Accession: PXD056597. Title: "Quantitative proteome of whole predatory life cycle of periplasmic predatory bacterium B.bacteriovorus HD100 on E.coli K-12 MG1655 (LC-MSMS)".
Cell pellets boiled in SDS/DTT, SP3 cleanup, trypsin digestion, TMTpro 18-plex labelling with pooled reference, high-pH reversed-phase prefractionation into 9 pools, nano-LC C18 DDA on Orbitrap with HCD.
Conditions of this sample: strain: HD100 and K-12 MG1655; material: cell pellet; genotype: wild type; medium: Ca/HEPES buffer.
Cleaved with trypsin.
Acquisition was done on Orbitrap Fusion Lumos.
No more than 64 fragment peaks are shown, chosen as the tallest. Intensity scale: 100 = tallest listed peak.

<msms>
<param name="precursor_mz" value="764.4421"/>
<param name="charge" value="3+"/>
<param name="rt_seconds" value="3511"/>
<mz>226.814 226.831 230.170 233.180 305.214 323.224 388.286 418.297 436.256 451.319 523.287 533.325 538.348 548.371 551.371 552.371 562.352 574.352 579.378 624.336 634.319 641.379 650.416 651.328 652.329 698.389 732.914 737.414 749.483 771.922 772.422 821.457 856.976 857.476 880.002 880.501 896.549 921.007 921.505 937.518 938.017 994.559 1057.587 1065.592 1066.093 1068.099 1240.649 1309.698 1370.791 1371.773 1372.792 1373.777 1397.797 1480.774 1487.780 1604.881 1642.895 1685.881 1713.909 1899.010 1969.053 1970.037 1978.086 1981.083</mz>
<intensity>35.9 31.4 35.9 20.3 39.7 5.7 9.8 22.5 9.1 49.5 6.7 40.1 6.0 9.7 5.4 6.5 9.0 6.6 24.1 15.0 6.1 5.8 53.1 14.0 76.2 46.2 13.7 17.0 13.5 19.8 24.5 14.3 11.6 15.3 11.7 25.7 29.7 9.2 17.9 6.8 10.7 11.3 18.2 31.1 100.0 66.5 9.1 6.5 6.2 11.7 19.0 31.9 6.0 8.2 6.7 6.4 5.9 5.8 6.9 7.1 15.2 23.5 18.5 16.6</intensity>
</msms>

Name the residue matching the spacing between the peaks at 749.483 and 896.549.
Delta = 147.066; match: phenylalanine (F) (residue mass 147.068).

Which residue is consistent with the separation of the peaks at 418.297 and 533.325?
The spacing of 115.028 matches aspartate (D), whose residue mass is 115.027.

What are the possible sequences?
(tmtpro)-LDSNGGK(tmtpro)DFVAQK(tmtpro) (prob. 0.99)

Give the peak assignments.
451.319 y1+ | 579.378 y2+ | 650.416 y3+ | 749.483 y4+ | 896.549 y5+ | 880.002 y11++ | 937.518 y12++ | 418.297 b1+ | 533.325 b2+ | 698.389 b8++ | 771.922 b9++ | 821.457 b10++ | 856.976 b11++ | 921.007 b12++ | 562.352 y2-NH3+ | 994.559 y6-NH3+ | 305.214 whole tag | 772.422 b9++ isotope | 857.476 b11++ isotope | 921.505 b12++ isotope | 938.017 y12++ isotope

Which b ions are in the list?
b1, b2, b8, b9, b10, b11 and b12.

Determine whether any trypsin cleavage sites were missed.
1, after K7.

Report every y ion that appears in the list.
y1, y2, y3, y4, y5, y11 and y12.